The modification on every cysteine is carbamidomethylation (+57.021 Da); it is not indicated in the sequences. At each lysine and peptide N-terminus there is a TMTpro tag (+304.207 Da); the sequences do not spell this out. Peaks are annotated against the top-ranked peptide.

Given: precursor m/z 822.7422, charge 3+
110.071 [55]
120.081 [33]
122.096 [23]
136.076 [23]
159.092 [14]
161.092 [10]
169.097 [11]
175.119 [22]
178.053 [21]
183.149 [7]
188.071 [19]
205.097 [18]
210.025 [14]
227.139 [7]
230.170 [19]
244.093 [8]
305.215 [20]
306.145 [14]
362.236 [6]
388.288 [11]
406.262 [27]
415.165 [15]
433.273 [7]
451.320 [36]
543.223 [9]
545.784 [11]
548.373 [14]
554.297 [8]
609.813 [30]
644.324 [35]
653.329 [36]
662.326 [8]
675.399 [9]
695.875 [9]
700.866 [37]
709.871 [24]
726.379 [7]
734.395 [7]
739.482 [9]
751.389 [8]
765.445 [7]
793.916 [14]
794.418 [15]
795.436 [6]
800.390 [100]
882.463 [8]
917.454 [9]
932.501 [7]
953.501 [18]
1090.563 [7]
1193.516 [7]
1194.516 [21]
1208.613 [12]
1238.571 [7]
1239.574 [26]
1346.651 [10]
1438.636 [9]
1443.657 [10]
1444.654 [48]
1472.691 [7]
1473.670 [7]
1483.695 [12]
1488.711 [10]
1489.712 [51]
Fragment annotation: 110.07 -> immonium H; 136.08 -> immonium Y; 159.09 -> immonium W; 205.10 -> y1; 305.22 -> cleaved tag; 306.15 -> y2; 415.17 -> internal PAMD; 433.27 -> b1; 543.22 -> internal PAMDQ; 545.78 -> b7^2+; 609.81 -> b8^2+; 644.32 -> b9-H2O^2+; 653.33 -> b9^2+; 700.87 -> b10-H2O^2+; 709.87 -> b10^2+; 793.92 -> b12^2+; 794.42 -> b12^2+ 13C; 795.44 -> b4; 882.46 -> b5; 953.50 -> b6; 1090.56 -> b7
Leading candidate: QYQASAHQSIPAMDQLSTW, 0.99
Molecular formula: C102[13C]7H165N27[15N]2O34S | Calculated mass: 2465.1970 Da | Mass error: +3.1 ppm | Matched intensity: 37% | Bond coverage: 11 of 18 | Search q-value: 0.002 | Source protein: Acyl-CoA dehydrogenase family member 11 (Acad11, Q80XL6) | Neutral mass: 2465.205 Da | Cleavage: one end was not made by the enzyme | Residues whose order the peaks leave open: Y2-A4, P11-A12, M13-S17

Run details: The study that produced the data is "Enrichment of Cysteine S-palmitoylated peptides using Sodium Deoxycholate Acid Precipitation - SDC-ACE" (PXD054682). The study covers Acyrthosiphon pisum and Mus musculus. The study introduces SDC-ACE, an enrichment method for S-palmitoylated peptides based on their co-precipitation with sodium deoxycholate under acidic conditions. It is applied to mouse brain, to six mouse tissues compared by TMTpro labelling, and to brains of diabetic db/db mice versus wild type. Carbonate membrane enrichment, NEM blocking of free cysteines, Lys-C/trypsin digestion, TMTpro labelling, SDC acid precipitation, DTT de-palmitoylation and iodoacetamide alkylation, high-pH RP fractionation into 20 fractions; nanoLC C18, Orbitrap Exploris 480, HCD. The sample: material: tissue membrane protein fraction (pooled TMT mix of six tissues); tmt channels: kidney, heart, brain, liver, brown adipose tissue, white adipose tissue (2 replicates each), tissue mixture; extract: SDC-ACE enriched de-palmitoylated peptides; method: TMTpro labelling, high pH RP fractionation, Orbitrap Exploris 480, HCD; fraction: high pH fraction 04. Digest: trypsin. Fragmentation method: HCD.